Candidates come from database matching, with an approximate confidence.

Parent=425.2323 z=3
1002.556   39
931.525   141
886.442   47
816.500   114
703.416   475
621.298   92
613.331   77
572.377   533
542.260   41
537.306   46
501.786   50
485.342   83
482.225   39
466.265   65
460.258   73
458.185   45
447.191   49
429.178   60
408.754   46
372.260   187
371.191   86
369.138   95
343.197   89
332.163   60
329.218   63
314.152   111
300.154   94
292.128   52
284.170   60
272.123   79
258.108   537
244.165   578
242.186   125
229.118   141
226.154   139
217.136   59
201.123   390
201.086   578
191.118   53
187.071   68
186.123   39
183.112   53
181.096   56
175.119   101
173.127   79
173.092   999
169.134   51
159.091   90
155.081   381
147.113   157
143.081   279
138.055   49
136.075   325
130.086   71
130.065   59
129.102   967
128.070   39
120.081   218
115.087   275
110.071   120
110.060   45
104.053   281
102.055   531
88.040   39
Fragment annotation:
147.113: y1 +K
244.165: y2 +P
372.260: y3 +K
485.342: y4 +L
572.377: y5 +S
703.416: y6 +M
816.500: y7 +L
408.754: y7^2
931.525: y8 +D
466.265: y8^2
1002.556: y9 +A
501.786: y9^2
537.306: y10^2 +A
201.086: b2 +AE
272.123: b3 +A
458.185: b5 +AD
129.102: y1-H2O
130.086: y1-NH3
226.154: y2-H2O
173.092: a2
115.087: internal-AA-CO
143.081: internal-AA
173.127: internal-SL-CO
183.112: internal-SL-H2O
187.071: internal-AD
201.123: internal-SL
229.118: internal-DL
242.186: internal-LK
258.108: internal-AAD
300.154: internal-ADL
314.152: internal-LMS-H2O
329.218: internal-SLK
332.163: internal-LMS
371.191: internal-AADL
447.191: internal-DLMS
460.258: internal-MSLK
88.040: D immonium
102.055: E immonium
104.053: M immonium
Ranked matches: {"AEAADLMSLKPK": "99%"}
Modified residues: none | Formula: C55H96N14O18S | Monoisotopic mass: 1272.6748 Da | Error: +0.2 ppm | Explained intensity: 79% | Backbone bonds with an ion: 10 of 11 | Order not shown by the fragments: A1-E2

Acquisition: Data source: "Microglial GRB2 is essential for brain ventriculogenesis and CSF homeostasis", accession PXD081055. The sample was taken from Mus musculus. Sample details: material: whole brain; genotype: microglia-specific Grb2 knockout (Cx3cr1-Cre Grb2 fl/fl); health: hydrocephalus. Cleavage enzyme: trypsin. Precursors were fragmented using HCD; instrument: Q Exactive Plus.